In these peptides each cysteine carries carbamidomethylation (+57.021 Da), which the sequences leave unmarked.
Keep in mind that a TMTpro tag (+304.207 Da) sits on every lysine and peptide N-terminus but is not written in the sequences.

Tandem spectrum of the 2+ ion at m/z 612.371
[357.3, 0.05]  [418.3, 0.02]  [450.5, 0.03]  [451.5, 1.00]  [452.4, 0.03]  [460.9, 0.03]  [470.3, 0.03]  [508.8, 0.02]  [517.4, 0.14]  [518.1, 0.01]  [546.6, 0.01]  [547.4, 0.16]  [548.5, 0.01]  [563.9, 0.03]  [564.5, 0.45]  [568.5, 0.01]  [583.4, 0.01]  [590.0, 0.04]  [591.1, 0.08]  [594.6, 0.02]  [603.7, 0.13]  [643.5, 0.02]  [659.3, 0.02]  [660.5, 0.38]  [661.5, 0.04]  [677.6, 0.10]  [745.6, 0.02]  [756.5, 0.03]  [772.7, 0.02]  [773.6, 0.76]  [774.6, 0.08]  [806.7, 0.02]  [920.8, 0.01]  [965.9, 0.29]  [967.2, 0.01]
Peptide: IQ(+0.98)LIFER
Match confidence: 0.99
Bond coverage: 3 of 6; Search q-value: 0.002; From protein: Spliceosome associated factor 3, U4/U6 recycling protein (SART3, Q15020); Protein positions: 329-335; Species: Homo sapiens; Observed mass: 1222.727 Da
Labelled peaks: {"451.5": "y3", "773.6": "b4", "564.5": "y4", "660.5": "b3", "547.4": "b2", "603.7": "precursor-H2O 2+", "677.6": "y5", "774.6": "b4 iso1", "661.5": "b3 iso1", "452.4": "y3 iso1", "756.5": "b4-NH3", "548.5": "b2 iso1"}

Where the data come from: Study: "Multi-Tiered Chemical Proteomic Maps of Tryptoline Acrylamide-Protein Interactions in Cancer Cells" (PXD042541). Sample source (organism): Homo sapiens. Conditions of this sample: strain: Ramos; material: cells. The protease used was trypsin. These are CID spectra. Expect fragment mass errors of up to 0.5 m/z.